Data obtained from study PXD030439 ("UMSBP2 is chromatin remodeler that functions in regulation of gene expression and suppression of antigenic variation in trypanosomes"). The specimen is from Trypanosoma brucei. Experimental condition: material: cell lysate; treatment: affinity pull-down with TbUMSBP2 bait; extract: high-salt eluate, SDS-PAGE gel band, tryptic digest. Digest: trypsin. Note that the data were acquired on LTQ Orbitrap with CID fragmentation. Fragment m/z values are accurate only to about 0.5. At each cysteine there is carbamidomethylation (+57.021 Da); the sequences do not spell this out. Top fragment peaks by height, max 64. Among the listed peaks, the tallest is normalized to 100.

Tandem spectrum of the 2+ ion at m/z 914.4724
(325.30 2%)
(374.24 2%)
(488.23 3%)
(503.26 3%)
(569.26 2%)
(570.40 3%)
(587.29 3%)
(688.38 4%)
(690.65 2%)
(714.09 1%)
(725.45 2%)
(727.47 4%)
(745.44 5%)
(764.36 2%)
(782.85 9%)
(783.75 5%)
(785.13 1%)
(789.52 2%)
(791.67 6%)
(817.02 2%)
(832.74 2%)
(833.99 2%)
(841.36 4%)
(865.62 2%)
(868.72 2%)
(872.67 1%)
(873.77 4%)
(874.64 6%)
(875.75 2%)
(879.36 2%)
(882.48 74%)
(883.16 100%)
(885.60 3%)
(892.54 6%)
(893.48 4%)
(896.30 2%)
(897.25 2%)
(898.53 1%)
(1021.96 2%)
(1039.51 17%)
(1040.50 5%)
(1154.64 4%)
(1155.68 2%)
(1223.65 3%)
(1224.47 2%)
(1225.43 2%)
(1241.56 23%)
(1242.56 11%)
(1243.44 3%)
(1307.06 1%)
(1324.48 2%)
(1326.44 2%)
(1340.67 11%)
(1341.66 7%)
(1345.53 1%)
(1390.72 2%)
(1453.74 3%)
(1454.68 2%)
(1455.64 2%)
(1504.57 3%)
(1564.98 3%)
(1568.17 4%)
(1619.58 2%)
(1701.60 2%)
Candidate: VM[+15.9949]QLVSDFFGGKELNK [0.99]
PTMs: oxidation on M2 | Molecular formula: C82H130N20O25S | Error: +3.6 ppm | Intensity explained: 36% | Backbone bonds with an ion: 10 of 15 | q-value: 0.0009 | Order taken from the database: V1-M2, G11-K12, E13-K16
Fragment annotation:
488.23,b4
503.26,y4
570.40,b5-NH3
587.29,b5
688.38,y6
745.44,y7
782.85,y14-H2O²⁺ or y14-NH3²⁺
789.52,b7
791.67,y14²⁺
874.64,y8-H2O
875.75,y8-H2O isotope
892.54,y8
893.48,y8 isotope
1039.51,y9
1040.50,y9 isotope
1154.64,y10
1155.68,y10 isotope
1223.65,y11-H2O
1224.47,y11-H2O isotope
1241.56,y11
1242.56,y11 isotope
1340.67,y12
1341.66,y12 isotope
1453.74,y13
1564.98,y14-NH3